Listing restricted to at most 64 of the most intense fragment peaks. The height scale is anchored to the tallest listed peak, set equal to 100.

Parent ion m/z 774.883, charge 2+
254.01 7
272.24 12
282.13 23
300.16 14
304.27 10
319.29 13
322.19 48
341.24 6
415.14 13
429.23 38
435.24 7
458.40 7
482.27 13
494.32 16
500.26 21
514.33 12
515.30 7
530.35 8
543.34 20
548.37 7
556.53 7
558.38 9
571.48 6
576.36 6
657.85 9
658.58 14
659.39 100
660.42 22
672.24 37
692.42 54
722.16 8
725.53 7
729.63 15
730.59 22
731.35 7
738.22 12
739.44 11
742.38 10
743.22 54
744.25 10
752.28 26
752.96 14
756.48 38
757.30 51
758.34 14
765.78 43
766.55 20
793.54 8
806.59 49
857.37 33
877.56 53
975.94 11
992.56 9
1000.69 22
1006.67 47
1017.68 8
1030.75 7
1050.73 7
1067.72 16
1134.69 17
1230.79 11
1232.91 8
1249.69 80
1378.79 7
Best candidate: (+57.02)-IEDQEANPLYTAK - 75% / IE(+57.02)DQEANPLYTAK - 5%
Source protein: Phenylalanine--tRNA ligase beta subunit (pheT, P17922) | Species: Bacillus subtilis | Precursor neutral mass: 1547.751 Da
Peak assignments (first sequence): 319.29 (y3); 482.27 (y4); 692.42 (y6); 806.59 (y7); 877.56 (y8); 1006.67 (y9); 1134.69 (y10); 1249.69 (y11); 1378.79 (y12); 300.16 (b2); 415.14 (b3); 543.34 (b4); 672.24 (b5); 743.22 (b6); 857.37 (b7); 1067.72 (b9); 1230.79 (b10); 282.13 (b2-H2O); 725.53 (b6-H2O); 1050.73 (b9-NH3); 272.24 (a2); 765.78 (p-H2O++); 744.25 (b6 13C)

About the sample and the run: Sampled organism(s): Bacillus subtilis subsp. subtilis str. 168. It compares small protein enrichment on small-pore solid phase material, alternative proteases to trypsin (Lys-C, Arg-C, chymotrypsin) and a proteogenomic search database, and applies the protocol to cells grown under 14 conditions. Sample conditions: strain: 168 trp+; material: cells; extract: trypsin digest; method: LTQ Orbitrap Elite, CID. Enzyme used for proteolysis: trypsin. Tandem mass spectra were obtained by CID. The fragment scans are low resolution (about ±0.5 m/z).